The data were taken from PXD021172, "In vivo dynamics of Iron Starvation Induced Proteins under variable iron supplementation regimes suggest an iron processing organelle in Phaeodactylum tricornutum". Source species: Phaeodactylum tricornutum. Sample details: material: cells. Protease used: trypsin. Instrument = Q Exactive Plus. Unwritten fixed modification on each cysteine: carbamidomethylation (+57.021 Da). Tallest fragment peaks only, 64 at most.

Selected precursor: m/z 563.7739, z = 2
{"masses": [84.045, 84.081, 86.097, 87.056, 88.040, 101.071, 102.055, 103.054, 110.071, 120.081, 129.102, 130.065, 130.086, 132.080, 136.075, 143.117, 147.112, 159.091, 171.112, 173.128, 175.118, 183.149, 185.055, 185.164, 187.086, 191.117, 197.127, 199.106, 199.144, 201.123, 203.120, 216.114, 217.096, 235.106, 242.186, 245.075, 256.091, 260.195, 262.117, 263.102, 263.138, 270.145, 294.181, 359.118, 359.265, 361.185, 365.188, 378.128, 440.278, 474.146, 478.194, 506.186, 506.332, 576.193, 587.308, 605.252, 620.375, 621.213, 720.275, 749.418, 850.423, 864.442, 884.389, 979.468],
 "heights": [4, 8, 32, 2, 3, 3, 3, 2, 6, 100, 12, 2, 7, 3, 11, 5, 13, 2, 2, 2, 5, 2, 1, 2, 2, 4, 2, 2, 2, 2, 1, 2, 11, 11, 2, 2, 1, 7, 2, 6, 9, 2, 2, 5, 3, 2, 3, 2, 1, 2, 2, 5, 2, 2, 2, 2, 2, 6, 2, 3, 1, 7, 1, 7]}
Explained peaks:
147.112  y1 +K
260.195  y2 +I
359.265  y3 +V
506.332  y4 +F
620.375  y5 +N
749.418  y6 +E
864.442  y7 +D
979.468  y8 +D
263.102  b2 +FD
378.128  b3 +D
621.213  b5 +EN
129.102  y1-H2O
130.086  y1-NH3
242.186  y2-H2O
235.106  a2
245.075  internal DE
262.117  internal NF
359.118  internal DEN
361.185  internal NFV
474.146  internal DDEN
506.186  internal DENF
84.045  immonium E-H2O
84.081  immonium K-NH3
86.097  immonium L/I
87.056  immonium N
88.040  immonium D
102.055  immonium E
120.081  immonium F
Call: FDDENFVIK
Confidence: very strong, 99%
Modified residues: none
Elemental formula: C52H75N11O17
Precursor error: -0.9 ppm
Intensity explained: 71%
Bonds covered: 8 of 8
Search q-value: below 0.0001
From protein: peptidylprolyl isomerase (PHATRDRAFT_23164, B7GAC9)
Location: 401-409
Measured neutral mass: 1125.533 Da
Order not shown by the fragments: none